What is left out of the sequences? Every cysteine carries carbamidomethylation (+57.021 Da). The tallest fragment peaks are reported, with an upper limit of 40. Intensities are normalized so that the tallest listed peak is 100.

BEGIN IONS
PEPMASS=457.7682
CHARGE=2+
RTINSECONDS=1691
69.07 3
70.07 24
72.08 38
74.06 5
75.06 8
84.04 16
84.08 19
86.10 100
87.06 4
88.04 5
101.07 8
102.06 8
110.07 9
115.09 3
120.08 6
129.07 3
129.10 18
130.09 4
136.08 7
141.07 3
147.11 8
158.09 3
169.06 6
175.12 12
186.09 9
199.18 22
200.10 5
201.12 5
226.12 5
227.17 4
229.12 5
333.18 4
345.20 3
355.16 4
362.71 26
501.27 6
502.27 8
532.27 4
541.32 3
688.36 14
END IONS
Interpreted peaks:
| m/z | ion |
|---|---|
| 147.11 | y(1) |
| 333.18 | y(3) |
| 532.27 | y(5) |
| 688.36 | y(7) |
| 227.17 | b(2) |
| 129.10 | y(1)-H2O |
| 130.09 | y(1)-NH3 |
| 199.18 | a(2) |
| 200.10 | int. AQ |
| 72.08 | V immonium |
| 84.04 | Q-NH3 immonium |
| 84.08 | K-NH3 immonium |
| 86.10 | L/I immonium |
| 88.04 | D immonium |
| 101.07 | Q immonium |
Peptide: IIGVAQADK, 0.95
Chemical formula: C40H71N11O13
Calculated monoisotopic mass: 913.5233 Da
Bonds covered: 4 of 8
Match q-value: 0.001
Neutral mass: 913.522 Da

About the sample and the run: Cleavage enzyme: trypsin. Acquired on Q Exactive with HCD.